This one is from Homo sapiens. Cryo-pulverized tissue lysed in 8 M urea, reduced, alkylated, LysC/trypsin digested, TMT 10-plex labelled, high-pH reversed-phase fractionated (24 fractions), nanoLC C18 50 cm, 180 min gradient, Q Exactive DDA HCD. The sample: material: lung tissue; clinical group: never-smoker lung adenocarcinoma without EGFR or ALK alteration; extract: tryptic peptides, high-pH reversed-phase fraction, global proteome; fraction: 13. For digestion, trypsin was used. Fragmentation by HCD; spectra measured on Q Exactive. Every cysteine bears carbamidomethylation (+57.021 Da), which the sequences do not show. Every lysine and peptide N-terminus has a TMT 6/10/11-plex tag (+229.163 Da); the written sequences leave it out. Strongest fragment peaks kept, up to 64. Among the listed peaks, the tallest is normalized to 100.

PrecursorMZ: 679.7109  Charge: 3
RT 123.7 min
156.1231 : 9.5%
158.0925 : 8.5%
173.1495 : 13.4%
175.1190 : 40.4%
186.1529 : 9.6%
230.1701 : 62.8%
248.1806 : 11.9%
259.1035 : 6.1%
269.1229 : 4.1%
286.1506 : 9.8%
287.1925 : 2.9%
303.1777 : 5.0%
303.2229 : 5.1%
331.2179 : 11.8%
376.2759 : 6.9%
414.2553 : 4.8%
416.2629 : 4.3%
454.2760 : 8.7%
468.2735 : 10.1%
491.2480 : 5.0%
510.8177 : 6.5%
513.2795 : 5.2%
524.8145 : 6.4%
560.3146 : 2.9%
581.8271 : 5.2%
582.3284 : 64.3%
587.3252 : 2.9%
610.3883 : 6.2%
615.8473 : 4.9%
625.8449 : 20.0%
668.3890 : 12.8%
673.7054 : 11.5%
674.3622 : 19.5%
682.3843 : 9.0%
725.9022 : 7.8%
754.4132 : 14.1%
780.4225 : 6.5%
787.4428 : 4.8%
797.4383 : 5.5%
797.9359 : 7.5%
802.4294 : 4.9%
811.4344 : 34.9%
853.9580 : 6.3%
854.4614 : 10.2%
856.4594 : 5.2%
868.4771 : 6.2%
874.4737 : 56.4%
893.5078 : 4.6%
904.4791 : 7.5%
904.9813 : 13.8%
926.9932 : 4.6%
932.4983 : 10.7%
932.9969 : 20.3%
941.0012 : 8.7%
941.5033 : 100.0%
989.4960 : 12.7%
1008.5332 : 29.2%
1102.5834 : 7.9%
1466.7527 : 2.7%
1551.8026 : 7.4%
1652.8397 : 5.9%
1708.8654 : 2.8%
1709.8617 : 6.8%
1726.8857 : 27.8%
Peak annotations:
158.0925 y1-NH3
175.1190 y1
230.1701 intact tag
259.1035 internal SGN
286.1506 y2-NH3
303.1777 y2
303.2229 a1
331.2179 b1
416.2629 y3
468.2735 b4++
491.2480 b2
513.2795 y4-NH3
524.8145 b5++
582.3284 b6++
587.3252 y5
625.8449 b7++
673.7054 prec-H2O+++
674.3622 y6
682.3843 b8++
725.9022 b9++
754.4132 b10++
787.4428 y7
802.4294 b11-H2O++
811.4344 b11++
853.9580 y13++
854.4614 y13++ iso1
856.4594 y8-H2O
874.4737 y8
989.4960 y9
1102.5834 y10
Peptide call: TCSKLDSISGNLQR (0.99)
Modifications: only the fixed ones | Calculated mass: 2036.1090 Da | Precursor mass error: +0.9 ppm | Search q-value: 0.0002 | Protein's organism: Homo sapiens | Precursor neutral mass: 2036.111 Da | Residues whose order the peaks leave open: S3-K4